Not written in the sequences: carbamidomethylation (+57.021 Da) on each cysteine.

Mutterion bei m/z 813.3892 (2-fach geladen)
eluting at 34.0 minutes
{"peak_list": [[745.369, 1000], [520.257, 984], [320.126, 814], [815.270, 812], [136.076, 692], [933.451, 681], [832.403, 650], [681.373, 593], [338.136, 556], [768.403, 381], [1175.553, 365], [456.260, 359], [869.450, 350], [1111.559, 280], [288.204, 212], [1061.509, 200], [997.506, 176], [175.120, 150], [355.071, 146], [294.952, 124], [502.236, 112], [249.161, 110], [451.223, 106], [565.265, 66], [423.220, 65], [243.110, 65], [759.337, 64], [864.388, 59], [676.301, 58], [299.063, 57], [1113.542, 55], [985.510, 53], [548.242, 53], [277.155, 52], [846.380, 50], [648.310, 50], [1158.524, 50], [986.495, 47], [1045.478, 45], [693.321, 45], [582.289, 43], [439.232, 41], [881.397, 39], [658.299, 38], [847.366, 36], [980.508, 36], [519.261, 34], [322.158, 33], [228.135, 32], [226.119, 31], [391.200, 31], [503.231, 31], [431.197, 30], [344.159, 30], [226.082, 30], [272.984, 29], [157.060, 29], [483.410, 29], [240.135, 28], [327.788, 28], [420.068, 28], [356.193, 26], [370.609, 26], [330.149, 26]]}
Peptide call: SSYLNQTSPQPTM(ox)R - confident
Mods: oxidation on M13 | Elemental formula: C67H108N20O25S | Monoisotopic mass: 1624.7515 Da | Error: +7.6 ppm | Backbone bonds with an ion: 10 of 13
Fragment annotation: y1 (175.120) | y2 (322.158) | y4 (520.257) | y5 (648.310) | y6 (745.369) | y7 (832.403) | y8 (933.451) | y9 (1061.509) | y10 (1175.553) | b3 (338.136) | b4 (451.223) | b5 (565.265) | b6 (693.321) | b8 (881.397) | y4-CH4SO (456.260) | y4-NH3 (503.231) | y6-CH4SO (681.373) | y7-CH4SO (768.403) | y8-CH4SO (869.450) | y9-CH4SO (997.506) | y10-CH4SO (1111.559) | y10-NH3 (1158.524) | b2-H2O (157.060) | b3-H2O (320.126) | b5-NH3 (548.242) | b6-NH3 (676.301) | b8-NH3 (864.388) | internal PQ (226.119) | internal LN (228.135) | internal NQ (243.110) | internal YL-CO (249.161) | internal YL (277.155) | internal NQT (344.159) | internal LNQ (356.193) | internal YLN (391.200) | internal YLNQ (519.261) | immonium Y (136.076)

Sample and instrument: Sample: Homo sapiens. The peptides come from proteins digested with trypsin. Peptide fragmentation: HCD.